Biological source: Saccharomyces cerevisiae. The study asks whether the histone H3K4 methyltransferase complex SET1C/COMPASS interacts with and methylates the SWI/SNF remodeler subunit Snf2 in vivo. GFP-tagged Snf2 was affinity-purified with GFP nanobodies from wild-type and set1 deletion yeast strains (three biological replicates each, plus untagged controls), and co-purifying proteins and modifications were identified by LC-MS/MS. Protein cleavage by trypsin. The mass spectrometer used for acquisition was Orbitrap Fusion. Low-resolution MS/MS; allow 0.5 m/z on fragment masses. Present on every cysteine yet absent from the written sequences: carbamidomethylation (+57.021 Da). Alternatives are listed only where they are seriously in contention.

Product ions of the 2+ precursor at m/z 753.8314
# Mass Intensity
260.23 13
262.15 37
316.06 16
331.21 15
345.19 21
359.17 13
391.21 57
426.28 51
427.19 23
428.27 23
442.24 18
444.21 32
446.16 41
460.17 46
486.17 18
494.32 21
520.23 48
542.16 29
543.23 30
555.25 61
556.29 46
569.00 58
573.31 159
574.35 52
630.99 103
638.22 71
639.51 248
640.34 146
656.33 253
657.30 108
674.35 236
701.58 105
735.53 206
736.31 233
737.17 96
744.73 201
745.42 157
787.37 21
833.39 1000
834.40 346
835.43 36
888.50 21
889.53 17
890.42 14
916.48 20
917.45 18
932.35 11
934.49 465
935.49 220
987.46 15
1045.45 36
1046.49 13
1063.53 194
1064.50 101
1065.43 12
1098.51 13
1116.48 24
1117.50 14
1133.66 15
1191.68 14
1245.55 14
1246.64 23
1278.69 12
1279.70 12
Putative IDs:
  LDSQETPS[Formyl]TEESR (45%)
  LDSQETPST[Formyl]EESR (40%)
Source protein: SWI/SNF complex subunit SWI3 (SWI3, P32591) | Protein positions: 86-98 | Observed mass: 1505.648 Da
Fragment ions (top candidate):
- 262.15: y2
- 391.21: y3
- 520.23: y4
- 736.31: y6
- 833.39: y7
- 934.49: y8
- 1063.53: y9
- 444.21: b4
- 573.31: b5
- 674.35: b6
- 987.46: b9
- 1116.48: b10
- 1245.55: b11
- 916.48: y8-H2O
- 1045.45: y9-H2O
- 630.99: y11-H2O++
- 426.28: b4-H2O
- 555.25: b5-H2O
- 656.33: b6-H2O
- 1098.51: b10-H2O
- 744.73: prec-H2O++
- 574.35: b5 M+1
- 737.17: y6 M+1
- 834.40: y7 M+1
- 935.49: y8 M+1
- 1064.50: y9 M+1
- 1117.50: b10 M+1